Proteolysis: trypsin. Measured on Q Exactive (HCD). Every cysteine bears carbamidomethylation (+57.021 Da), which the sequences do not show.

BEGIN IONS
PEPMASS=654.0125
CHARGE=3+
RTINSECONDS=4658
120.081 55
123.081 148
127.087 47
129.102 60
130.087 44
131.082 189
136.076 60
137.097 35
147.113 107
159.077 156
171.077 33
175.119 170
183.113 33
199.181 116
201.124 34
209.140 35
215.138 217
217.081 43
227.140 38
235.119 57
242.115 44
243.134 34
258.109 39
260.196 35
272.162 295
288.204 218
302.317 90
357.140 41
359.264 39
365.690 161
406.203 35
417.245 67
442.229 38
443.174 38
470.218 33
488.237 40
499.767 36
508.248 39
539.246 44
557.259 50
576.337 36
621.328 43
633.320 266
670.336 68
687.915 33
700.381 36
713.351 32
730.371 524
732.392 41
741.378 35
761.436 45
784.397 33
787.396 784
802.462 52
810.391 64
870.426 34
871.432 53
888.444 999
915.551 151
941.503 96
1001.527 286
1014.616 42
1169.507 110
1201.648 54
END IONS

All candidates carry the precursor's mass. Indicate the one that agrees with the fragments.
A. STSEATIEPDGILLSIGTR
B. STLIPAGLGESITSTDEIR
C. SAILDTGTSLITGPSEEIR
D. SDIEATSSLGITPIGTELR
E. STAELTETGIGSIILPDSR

C = SAILDTGTSLITGPSEEIR. How many b and y ions does each candidate match? 1 for A, 4 for B, 12 for C, 3 for D and 1 for E.

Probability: 99%
Assigned peaks: 888.444 -> y8; 787.396 -> y7; 730.371 -> y6; 272.162 -> b3; 1001.527 -> y9; 633.320 -> y5; 288.204 -> y2; 215.138 -> IT internal; 131.082 -> a2; 175.119 -> y1; 365.690 -> y6^2+; 159.077 -> b2; 941.503 -> b10-H2O; 417.245 -> y3; 1201.648 -> y11; 242.115 -> GPS internal; 217.081 -> DT internal; 741.378 -> b8-H2O; 870.426 -> y8-H2O; 201.124 -> SL internal; 243.134 -> EI internal; 183.113 -> SL-H2O internal; 713.351 -> y6-NH3